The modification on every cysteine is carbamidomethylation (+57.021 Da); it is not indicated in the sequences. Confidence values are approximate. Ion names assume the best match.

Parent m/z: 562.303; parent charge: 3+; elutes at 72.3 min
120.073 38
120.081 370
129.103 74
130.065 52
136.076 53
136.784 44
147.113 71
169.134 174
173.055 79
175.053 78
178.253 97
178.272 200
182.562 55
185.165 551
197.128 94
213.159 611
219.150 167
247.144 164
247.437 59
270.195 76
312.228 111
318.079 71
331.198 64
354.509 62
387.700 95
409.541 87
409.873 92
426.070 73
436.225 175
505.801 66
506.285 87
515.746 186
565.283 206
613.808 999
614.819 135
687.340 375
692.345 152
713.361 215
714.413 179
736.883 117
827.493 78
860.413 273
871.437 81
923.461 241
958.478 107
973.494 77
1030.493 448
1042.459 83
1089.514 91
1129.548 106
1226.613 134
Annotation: {"y_4": 506.285, "y_5": 692.345, "y_9": 1030.493, "y_9²⁺": 515.746, "y_10": 1129.548, "y_10²⁺": 565.283, "y_11": 1226.613, "y_11²⁺": 613.808, "y_12²⁺": 687.340, "y_13²⁺": 736.883, "b_2": 213.159, "b_3": 312.228, "a_2": 185.165, "int PV-CO": 169.134, "int PV": 197.128, "int VF-CO": 219.150, "int VF": 247.144, "Imm-F": 120.081}
Possible identities:
1. VLVFPVGGSHWLSMR | 99%
Modified residues: none
Calculated monoisotopic mass: 1683.8919 Da
Intensity explained: 60%
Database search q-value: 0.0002
Protein's organism: Mus musculus
Observed mass: 1683.887 Da
Stretches of unproven order: V1-L2, G7-H10, L12-R15
Probably co-isolated: RQELDAFLAQALSPK (3+), giving y_1 147.113, y_3 331.198, b_6 713.361, y_7 714.413, y_8 827.493

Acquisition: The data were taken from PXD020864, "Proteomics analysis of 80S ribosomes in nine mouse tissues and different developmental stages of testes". Organism: Mus musculus. Experimental condition: material: liver; time: adult; extract: 80S ribosome (monosome) proteins. The peptides result from digestion with trypsin. Data were collected with HCD fragmentation on Orbitrap Fusion Lumos.